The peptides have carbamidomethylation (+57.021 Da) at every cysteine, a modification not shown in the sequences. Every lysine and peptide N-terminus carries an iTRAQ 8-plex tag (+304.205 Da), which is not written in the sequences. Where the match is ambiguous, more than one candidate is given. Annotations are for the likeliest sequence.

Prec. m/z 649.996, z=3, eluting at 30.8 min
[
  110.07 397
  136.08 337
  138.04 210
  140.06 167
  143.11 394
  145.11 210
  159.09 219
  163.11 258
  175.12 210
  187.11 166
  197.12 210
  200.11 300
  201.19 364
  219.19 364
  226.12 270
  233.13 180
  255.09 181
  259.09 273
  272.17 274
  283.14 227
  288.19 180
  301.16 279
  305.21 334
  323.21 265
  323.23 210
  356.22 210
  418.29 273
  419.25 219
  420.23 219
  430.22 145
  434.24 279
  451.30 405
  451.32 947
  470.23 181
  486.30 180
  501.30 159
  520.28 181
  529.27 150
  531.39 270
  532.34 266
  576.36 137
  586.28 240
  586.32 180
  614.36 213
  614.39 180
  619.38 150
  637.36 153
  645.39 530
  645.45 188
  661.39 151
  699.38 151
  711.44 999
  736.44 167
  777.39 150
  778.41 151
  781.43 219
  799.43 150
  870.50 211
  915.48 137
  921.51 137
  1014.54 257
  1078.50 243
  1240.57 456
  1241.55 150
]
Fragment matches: 175.12 y1 +R | 272.17 y2 +P | 529.27 y4 +QE | 699.38 y6 +LG | 1078.50 y9 +TMM(ox) | 418.29 b1 +L | 531.39 b2 +I
Suggested sequence: LINPQTMM(ox)LGQEPR 65%; LINPQTM(ox)MLGQEPR 25%
The fragments leave the site open.
Measured neutral mass: 1946.966 Da

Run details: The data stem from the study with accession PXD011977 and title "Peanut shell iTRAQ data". The sample analysed here came from Arachis hypogaea. Recorded for this sample: run type: fraction series; material: shell; extract: high-pH reversed-phase peptide fraction; itraq channels: mixed treatment conditions. Enzymatic digestion was performed using trypsin. MS/MS acquired on TripleTOF 5600.